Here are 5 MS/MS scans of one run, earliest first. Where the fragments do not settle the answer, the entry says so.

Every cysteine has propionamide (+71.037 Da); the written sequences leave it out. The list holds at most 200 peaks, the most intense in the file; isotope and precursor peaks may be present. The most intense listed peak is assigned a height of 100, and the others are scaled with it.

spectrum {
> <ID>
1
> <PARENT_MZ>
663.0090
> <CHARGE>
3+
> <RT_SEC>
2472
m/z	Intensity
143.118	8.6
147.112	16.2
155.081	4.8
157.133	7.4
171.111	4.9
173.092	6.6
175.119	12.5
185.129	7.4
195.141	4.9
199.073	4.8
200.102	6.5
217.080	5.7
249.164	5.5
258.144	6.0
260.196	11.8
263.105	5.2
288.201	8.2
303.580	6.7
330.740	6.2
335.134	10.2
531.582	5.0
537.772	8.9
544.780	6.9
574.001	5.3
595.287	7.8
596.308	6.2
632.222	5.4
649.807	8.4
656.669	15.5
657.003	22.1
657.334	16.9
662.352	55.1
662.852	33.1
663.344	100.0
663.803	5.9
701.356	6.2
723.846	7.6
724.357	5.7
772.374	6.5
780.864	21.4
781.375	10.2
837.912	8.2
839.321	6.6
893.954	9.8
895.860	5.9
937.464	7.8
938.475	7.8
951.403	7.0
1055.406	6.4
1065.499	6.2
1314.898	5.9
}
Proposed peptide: QALLNSAVDHGSDEVKFR with an M+1 precursor
Posterior probability: 90%
Mods: none; Theoretical neutral mass: 1984.9967 Da; Bonds covered: 7 of 17; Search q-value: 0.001; Protein: T-complex protein 1 subunit beta (CCT2, Q3ZBH0)
Fragment assignments:
175.119  y1+
200.102  b2+
258.144  int SAV
537.772  y9++
544.780  b11-H2O++
595.287  y10++
596.308  y16+++
656.669  prec-H2O+++
657.003  prec-NH3+++
657.334  prec-NH3+++ M+1
723.846  y13++
772.374  y14-NH3++
780.864  y14++
893.954  y16++
937.464  y8+
938.475  y8+ M+1

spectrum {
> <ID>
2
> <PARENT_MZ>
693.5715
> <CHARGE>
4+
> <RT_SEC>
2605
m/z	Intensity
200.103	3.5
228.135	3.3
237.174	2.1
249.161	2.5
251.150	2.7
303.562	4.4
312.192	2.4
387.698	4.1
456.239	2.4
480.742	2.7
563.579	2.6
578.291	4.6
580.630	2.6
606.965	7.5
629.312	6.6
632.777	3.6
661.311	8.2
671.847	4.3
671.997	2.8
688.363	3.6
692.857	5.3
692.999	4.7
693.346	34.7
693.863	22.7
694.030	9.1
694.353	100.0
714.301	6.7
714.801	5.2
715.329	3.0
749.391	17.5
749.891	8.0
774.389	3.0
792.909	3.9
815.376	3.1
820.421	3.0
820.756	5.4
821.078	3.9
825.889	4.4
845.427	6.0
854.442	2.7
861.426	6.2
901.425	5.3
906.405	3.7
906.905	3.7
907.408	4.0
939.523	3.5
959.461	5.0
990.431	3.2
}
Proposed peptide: GTHHDLLANPSSIYSEM(+15.99)WHTQSSR with an M+1 precursor
Posterior probability: 90%
Mods: oxidation on M17; Theoretical neutral mass: 2769.2565 Da; Bonds covered: 8 of 23; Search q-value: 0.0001; Protein: Iron-sulfur clusters transporter ABCB7, mitochondrial (ABCB7, E1BPL3)
Fragment assignments:
387.698  b7++
578.291  y5+
632.777  y10++
661.311  b6+
714.301  y11++
714.801  y11++ M+1
774.389  b7+
845.427  b8+
901.425  y7+
906.405  y15++
906.905  y15++ M+1
907.408  y15++ M+2
959.461  b9+
990.431  y17-NH3++

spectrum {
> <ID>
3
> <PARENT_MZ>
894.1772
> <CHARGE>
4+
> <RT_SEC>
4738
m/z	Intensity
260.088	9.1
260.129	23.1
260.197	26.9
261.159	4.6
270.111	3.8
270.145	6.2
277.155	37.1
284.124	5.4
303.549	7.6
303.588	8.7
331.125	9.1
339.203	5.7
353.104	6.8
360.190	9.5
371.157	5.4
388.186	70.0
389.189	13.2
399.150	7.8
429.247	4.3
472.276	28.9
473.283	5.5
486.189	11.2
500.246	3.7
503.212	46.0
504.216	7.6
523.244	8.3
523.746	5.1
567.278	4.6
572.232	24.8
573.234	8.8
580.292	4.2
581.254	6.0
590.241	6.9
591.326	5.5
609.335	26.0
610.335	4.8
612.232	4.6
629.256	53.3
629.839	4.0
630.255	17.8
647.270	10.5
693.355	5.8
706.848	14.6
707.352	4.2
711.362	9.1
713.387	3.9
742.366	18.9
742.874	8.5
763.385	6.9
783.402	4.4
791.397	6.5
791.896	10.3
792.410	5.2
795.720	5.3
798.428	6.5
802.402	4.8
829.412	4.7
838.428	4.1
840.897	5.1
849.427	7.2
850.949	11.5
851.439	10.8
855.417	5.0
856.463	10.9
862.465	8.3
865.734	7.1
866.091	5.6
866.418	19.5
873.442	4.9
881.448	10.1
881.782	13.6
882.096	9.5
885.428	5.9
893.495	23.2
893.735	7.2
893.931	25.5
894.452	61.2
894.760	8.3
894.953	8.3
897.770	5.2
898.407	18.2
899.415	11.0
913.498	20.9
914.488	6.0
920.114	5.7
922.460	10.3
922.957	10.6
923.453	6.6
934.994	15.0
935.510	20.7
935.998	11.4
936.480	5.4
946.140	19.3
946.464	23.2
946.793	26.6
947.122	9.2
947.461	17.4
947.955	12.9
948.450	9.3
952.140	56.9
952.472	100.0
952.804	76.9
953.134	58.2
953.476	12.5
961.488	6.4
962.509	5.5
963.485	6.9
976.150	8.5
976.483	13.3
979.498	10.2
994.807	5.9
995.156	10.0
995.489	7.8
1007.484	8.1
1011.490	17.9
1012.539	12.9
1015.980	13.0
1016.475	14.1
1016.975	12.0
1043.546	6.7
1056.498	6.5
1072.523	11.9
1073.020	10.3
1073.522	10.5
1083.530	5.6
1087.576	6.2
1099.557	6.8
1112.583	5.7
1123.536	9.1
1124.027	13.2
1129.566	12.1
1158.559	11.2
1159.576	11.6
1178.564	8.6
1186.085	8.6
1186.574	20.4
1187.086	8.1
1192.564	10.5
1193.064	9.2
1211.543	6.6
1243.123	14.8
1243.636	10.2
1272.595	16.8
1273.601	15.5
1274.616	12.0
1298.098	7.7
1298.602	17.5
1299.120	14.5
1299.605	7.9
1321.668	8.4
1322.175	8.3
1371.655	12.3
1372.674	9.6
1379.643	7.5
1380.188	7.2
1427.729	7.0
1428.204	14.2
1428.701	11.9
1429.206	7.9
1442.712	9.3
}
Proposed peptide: LFQDSGAPDGTLN(+0.98)IIHGQHEAVNFICDHPDIK
Posterior probability: 70%
Next best: LFQ(+0.98)DSGAPDGTLNIIHGQHEAVNFICDHPDIK [10%]; LFQDSGAPDGTLNIIHGQHEAVNFICDHPDIK with an M+1 precursor [5%]; other [15%]
Protein: Methylmalonate-semialdehyde/malonate-semialdehyde dehydrogenase [acylating], mitochondrial (ALDH6A1, Q07536)
Fragment assignments, assuming the first:
260.088  int DSG
260.197  y2+
261.159  b2+
270.111  int PDG
284.124  int APD
331.125  int QDS
371.157  int PDGT
472.276  y4+
473.283  y4+ M+1
591.326  y5-H2O+
609.335  y5+
610.335  y5+ M+1
791.397  y20+++
898.407  y7+
899.415  y7+ M+1
920.114  y24+++
976.150  y26+++
976.483  y26+++ M+1
995.156  y27+++
995.489  y27+++ M+1
1011.490  y8+
1015.980  y17++
1016.475  y17++ M+1
1016.975  y17++ M+2
1072.523  y18++
1073.020  y18++ M+1
1073.522  y18++ M+2
1158.559  y9+
1186.574  y20++
1187.086  y20++ M+1
1243.123  y21++
1243.636  y21++ M+1
1272.595  y10+
1273.601  y10+ M+1
1371.655  y11+
1428.204  y25++
1428.701  y25++ M+1
1429.206  y25++ M+2
1442.712  y12+

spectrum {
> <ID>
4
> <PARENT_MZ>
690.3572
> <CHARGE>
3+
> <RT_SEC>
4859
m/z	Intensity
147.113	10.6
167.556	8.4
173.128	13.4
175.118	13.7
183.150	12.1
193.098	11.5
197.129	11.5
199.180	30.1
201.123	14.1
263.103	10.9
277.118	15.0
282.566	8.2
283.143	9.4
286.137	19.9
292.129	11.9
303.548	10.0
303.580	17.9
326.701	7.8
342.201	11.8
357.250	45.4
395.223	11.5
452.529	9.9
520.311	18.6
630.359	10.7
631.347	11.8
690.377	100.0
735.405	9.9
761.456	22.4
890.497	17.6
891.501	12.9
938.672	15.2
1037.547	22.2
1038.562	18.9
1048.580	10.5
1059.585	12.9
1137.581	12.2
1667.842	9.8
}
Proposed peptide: LLDFYQSYFEIQYPLK with an M+2 precursor
Posterior probability: 90%
Mods: none; Theoretical neutral mass: 2066.0401 Da; Bonds covered: 7 of 15; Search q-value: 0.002; Protein: Leucyl-cystinyl aminopeptidase (LNPEP, A0A3Q1MG97)
Fragment assignments:
147.113  y1+
199.180  a2+
342.201  b3+
357.250  y3+
520.311  y4+
631.347  y5-NH3+
761.456  y6+
890.497  y7+
891.501  y7+ M+1
1037.547  y8+

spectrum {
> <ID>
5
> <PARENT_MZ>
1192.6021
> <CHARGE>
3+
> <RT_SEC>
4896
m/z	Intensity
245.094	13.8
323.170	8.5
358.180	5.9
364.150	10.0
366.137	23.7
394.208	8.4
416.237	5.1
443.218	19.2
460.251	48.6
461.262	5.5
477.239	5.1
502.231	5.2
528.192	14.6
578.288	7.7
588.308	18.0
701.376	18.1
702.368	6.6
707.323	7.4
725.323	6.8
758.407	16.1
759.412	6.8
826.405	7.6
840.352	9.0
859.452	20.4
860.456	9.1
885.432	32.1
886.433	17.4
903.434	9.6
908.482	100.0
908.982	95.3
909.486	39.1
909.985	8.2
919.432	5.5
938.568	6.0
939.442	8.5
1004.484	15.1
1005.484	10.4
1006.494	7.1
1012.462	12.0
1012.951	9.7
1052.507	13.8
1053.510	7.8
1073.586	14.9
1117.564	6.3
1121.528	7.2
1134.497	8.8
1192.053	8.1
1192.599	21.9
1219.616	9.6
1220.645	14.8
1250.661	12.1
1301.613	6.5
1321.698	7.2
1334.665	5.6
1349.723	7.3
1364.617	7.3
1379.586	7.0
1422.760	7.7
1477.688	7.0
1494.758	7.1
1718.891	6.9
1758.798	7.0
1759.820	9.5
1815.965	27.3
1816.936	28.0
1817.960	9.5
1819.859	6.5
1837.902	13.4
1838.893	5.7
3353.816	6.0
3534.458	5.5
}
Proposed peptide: YEALETPGFLYM(+15.99)DVLPPQATTFTLTGLQPSTR with an M+2 precursor
Posterior probability: 85%
Next best: other [15%]
Mods: oxidation on M12; Theoretical neutral mass: 3572.7749 Da; Bonds covered: 14 of 31; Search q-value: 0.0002; Protein: Nephrin (NPHS1, F1MPI1)
Fragment assignments:
323.170  int PPQ
364.150  b3+
394.208  int PPQA
443.218  y4-NH3+
460.251  y4+
477.239  b4+
588.308  y5+
707.323  b6+
758.407  y7+
759.412  y7+ M+1
859.452  y8+
860.456  y8+ M+1
908.482  y17++
908.982  y17++ M+1
909.486  y17++ M+2
909.985  y17++ M+3
1073.586  y10+
1121.528  b10+
1220.645  y11+
1321.698  y12+
1422.760  y13+
1718.891  y16+
1758.798  b15+
1815.965  y17+
1837.902  b16-H2O+
1838.893  b16-H2O+ M+1

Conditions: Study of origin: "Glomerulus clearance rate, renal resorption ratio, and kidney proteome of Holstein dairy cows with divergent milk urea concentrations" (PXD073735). The sample under study is from Bos taurus. Experimental condition: strain: German Holstein; material: kidney cortex and medulla; medium: total mixed ration, 15% crude protein. The proteins had been digested by trypsin. Source instrument: Q Exactive HF.